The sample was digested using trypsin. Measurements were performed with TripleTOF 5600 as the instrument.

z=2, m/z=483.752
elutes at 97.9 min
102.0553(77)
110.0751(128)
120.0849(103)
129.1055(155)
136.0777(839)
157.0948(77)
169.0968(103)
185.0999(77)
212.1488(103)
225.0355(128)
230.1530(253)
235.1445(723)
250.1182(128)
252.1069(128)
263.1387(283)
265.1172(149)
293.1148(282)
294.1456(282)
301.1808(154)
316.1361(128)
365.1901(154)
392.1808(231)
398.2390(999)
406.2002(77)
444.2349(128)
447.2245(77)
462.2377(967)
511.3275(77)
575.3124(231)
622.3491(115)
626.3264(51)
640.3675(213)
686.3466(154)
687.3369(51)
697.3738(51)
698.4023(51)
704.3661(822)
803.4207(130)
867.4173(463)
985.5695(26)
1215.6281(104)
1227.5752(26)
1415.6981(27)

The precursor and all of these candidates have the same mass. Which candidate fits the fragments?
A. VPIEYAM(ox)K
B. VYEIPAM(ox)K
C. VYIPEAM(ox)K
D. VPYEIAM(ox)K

Final answer: B, VYEIPAM(ox)K. Count of matched b and y ions: 3 for A, 8 for B, 5 for C and 3 for D.

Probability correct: 0.99
Peak assignments: y4-64 at 398.2390, y4 at 462.2377, imm. Y at 136.0777, y6 at 704.3661, a2 at 235.1445, y7 at 867.4173, b2 at 263.1387, internal-YE at 293.1148, y2 at 294.1456, b3 at 392.1808, y5 at 575.3124, y6-64 at 640.3675, y3 at 365.1901, y6-18 at 686.3466, internal-YE-28 at 265.1172, internal-PA at 169.0968, imm. E at 102.0553, y6-17 at 687.3369